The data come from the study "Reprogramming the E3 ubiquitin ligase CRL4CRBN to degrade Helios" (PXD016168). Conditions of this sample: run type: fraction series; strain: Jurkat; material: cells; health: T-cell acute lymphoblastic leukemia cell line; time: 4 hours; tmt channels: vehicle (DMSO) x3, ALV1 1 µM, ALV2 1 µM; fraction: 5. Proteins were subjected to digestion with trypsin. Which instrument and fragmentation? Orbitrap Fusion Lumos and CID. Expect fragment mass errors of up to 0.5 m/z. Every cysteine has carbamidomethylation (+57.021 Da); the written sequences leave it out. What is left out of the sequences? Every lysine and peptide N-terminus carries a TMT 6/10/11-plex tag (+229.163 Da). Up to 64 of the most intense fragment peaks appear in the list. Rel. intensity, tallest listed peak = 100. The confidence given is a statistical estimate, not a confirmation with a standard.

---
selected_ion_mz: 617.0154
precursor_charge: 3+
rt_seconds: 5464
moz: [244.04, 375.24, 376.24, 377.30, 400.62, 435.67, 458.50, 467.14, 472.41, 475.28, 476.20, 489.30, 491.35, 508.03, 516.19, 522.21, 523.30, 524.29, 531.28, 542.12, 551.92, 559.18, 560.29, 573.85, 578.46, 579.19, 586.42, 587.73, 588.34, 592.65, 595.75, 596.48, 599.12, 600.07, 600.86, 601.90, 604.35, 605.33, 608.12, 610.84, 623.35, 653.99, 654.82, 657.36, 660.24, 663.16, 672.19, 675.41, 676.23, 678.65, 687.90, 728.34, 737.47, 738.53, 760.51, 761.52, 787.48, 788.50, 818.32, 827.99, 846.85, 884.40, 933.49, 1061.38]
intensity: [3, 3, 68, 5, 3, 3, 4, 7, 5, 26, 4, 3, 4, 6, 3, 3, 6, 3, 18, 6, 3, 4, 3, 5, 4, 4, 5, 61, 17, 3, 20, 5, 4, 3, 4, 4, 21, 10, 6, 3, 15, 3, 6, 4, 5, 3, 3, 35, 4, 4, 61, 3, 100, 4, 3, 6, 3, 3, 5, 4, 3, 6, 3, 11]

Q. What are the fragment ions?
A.
376.24 → y1
475.28 → y2
604.35 → y3
675.41 → y4
788.50 → y5
551.92 → y8++
595.75 → y9++
660.24 → b4
818.32 → b6
933.49 → b7
1061.38 → b8
587.73 → b9++
623.35 → b10++
687.90 → b11++
737.47 → b12++
657.36 → y4-H2O
531.28 → a3 or b8++
377.30 → y1 isotope
476.20 → y2 isotope
605.33 → y3 isotope
676.23 → y4 isotope

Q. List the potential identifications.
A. {"DITTSADQIAEVK": "99%"}

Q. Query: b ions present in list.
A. b4, b6, b7, b8, b9, b10, b11 and b12.

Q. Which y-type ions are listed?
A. y1, y2, y3, y4, y5, y8 and y9.

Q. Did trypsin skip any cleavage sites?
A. Zero.

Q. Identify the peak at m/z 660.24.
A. Identity of m/z 660.24: b4 - the first 4 residues (DITT), charge 1+.